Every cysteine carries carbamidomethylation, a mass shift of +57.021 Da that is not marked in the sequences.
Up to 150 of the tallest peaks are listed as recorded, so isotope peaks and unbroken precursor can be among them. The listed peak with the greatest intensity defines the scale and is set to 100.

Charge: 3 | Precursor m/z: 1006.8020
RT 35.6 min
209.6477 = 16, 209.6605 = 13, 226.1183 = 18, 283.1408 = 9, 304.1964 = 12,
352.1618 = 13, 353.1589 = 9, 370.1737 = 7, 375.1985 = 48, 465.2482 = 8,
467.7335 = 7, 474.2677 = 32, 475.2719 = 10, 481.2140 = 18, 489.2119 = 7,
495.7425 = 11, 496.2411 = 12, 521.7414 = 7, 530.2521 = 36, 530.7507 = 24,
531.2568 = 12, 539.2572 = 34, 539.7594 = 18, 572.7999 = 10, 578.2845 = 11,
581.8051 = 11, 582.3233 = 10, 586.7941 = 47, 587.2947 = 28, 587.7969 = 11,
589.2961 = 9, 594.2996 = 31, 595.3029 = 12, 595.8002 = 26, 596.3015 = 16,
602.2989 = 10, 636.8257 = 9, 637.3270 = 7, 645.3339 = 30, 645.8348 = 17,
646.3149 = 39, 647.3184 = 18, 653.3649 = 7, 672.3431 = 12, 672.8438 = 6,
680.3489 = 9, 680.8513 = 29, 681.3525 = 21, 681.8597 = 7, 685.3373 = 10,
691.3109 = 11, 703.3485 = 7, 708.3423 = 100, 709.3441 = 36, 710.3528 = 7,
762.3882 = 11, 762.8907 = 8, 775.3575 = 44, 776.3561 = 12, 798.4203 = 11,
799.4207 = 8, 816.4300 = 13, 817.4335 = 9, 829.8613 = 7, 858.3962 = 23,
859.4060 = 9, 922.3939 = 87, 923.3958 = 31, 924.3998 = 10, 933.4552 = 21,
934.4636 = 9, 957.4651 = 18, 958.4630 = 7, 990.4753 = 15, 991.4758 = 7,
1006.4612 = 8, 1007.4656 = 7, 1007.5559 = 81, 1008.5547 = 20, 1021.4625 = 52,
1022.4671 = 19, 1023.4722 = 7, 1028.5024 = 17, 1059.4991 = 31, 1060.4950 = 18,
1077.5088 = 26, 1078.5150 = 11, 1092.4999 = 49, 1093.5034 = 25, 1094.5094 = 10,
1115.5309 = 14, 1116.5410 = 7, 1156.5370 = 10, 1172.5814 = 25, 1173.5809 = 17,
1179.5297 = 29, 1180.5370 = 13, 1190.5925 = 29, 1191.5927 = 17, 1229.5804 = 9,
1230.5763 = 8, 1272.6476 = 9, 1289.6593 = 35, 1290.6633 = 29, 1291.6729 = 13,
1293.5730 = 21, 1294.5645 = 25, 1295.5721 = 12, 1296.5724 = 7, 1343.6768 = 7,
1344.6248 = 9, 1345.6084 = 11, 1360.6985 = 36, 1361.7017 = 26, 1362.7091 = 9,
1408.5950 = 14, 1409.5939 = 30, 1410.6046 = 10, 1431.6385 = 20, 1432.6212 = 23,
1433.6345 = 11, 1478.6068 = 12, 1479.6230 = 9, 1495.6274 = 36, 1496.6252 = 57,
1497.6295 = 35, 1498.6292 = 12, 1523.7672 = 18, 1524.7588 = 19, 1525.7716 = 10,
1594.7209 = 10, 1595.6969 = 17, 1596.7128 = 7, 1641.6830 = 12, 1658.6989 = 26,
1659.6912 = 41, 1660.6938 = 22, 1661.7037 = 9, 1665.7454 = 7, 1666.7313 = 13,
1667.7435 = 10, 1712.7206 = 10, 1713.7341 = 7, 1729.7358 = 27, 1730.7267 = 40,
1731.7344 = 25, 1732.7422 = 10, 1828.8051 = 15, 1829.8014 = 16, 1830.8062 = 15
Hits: {"NTHQLNPQGSIVAYSDNSAVM[Oxidation]EGDVAER": "secure"}
Modified residues: oxidation on M21 | Molecular formula: C124H196N38O48S | Theoretical neutral mass: 3017.3785 Da | Error: +1.9 ppm | Bonds covered: 22 of 27 | Protein match: Phosphoribosylformylglycinamidine synthase (purL, Q0KBH8) | Location: 251-278
Explained peaks:
226.12	internal-PQ
283.14	internal-PQG
353.16	b3
370.17	internal-PQGS
375.20	y3
474.27	y4
475.27	y4 iso1
481.21	b4
495.74	b9^2
496.24	b9^2 iso1
530.25	b10-18^2
530.75	b10-18^2 iso1
531.26	b10-18^2 iso2
539.26	b10^2
539.76	b10^2 iso1
582.32	internal-PQGSIV
586.79	b11-18^2
587.29	b11-18^2 iso1
587.80	b11-18^2 iso2
589.30	y5
594.30	b5
595.30	b5 iso1
595.80	b11^2
596.30	b11^2 iso1
636.83	b12-17^2
637.33	b12-17^2 iso1
645.33	b12^2
645.83	b12^2 iso1
646.31	y6
647.32	y6 iso1
672.34	b13-17^2
672.84	b13-17^2 iso1
680.35	a6
680.85	b13^2
681.35	b13^2 iso1
681.86	b13^2 iso2
691.31	b6-17
708.34	b6
709.34	b6 iso1
710.35	b6 iso2
762.39	b14^2
762.89	b14^2 iso1
775.36	y7
776.36	y7 iso1
858.40	y8-64
859.41	y8-64 iso1
922.39	y8
923.40	y8 iso1
924.40	y8 iso2
933.46	b8
934.46	b8 iso1
957.47	y9-64
958.46	y9-64 iso1
990.48	b9
991.48	b9 iso1
1021.46	y9
1022.47	y9 iso1
1023.47	y9 iso2
1028.50	y10-64
1059.50	b10-18
1060.50	b10-18 iso1
1077.51	b10
1078.52	b10 iso1
1092.50	y10
1093.50	y10 iso1
1094.51	y10 iso2
1115.53	y11-64
1116.54	y11-64 iso1
1172.58	b11-18
1173.58	b11-18 iso1
1179.53	y11
1180.54	y11 iso1
1190.59	b11
1191.59	b11 iso1
1229.58	y12-64
1230.58	y12-64 iso1
1289.66	b12
1290.66	b12 iso1
1291.67	b12 iso2
1293.57	y12
1343.68	b13-17
1360.70	b13
1361.70	b13 iso1
1362.71	b13 iso2
1408.60	y13
1431.64	y14-64
1478.61	y14-17
1495.63	y14
1496.63	y14 iso1
1497.63	y14 iso2
1498.63	y14 iso3
1523.77	b14
1524.76	b14 iso1
1525.77	b14 iso2
1641.68	y15-17
1658.70	y15
1659.69	y15 iso1
1660.69	y15 iso2
1661.70	y15 iso3
1665.75	y16-64
1712.72	y16-17
1713.73	y16-17 iso1
1729.74	y16
1730.73	y16 iso1
1731.73	y16 iso2
1732.74	y16 iso3
1828.81	y17
1829.80	y17 iso1
1830.81	y17 iso2

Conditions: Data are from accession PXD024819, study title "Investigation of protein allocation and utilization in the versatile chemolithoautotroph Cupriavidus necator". In terms of species, the sample is from Cupriavidus necator H16. Conditions of this sample: strain: H16 (DSM 428); genome: GCA_000009285.2; material: whole cells; setting: chemostat steady state; medium: minimal medium, ammonium limitation (fructose carbon source); dilution rate: 0.25 per hour. The peptides come from proteins digested with trypsin. Fragmentation was carried out by HCD, with Q Exactive HF as the instrument.